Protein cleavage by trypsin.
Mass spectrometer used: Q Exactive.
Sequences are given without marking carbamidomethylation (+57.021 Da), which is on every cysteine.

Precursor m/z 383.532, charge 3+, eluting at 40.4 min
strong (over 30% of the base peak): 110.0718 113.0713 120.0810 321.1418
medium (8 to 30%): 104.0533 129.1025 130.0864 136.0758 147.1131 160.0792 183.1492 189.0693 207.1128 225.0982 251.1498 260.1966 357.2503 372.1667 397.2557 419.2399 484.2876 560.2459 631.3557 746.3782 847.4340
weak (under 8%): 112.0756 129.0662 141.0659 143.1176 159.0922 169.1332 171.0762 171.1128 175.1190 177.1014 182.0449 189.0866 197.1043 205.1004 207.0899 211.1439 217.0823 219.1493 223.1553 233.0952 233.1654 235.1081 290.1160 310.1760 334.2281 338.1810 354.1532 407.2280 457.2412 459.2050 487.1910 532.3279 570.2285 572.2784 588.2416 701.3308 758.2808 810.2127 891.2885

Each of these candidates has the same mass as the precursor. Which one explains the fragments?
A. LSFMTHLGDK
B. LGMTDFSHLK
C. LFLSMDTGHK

B - LGMTDFSHLK. Matched b and y ions per candidate: 1 for A, 8 for B and 1 for C.

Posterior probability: 99%
Peak assignments: 104.05 = immonium M, 110.07 = immonium H, 120.08 = immonium F, 129.10 = y(1)-H2O, 130.09 = y(1)-NH3, 143.12 = a(2), 147.11 = y(1), 171.11 = b(2), 189.07 = internal GM, 189.09 = internal TD-CO, 197.10 = internal SH-CO, 205.10 = internal MT-CO, 207.11 = internal FS-CO, 217.08 = internal TD, 223.16 = internal HL-CO, 225.10 = internal SH, 233.10 = internal MT, 235.11 = internal FS, 251.15 = internal HL, 260.20 = y(2), 290.12 = internal GMT, 338.18 = internal SHL, 354.15 = internal FSH-H2O, 372.17 = internal FSH, 397.26 = y(3), 484.29 = y(4), 487.19 = internal DFSH, 631.36 = y(5), 746.38 = y(6), 847.43 = y(7)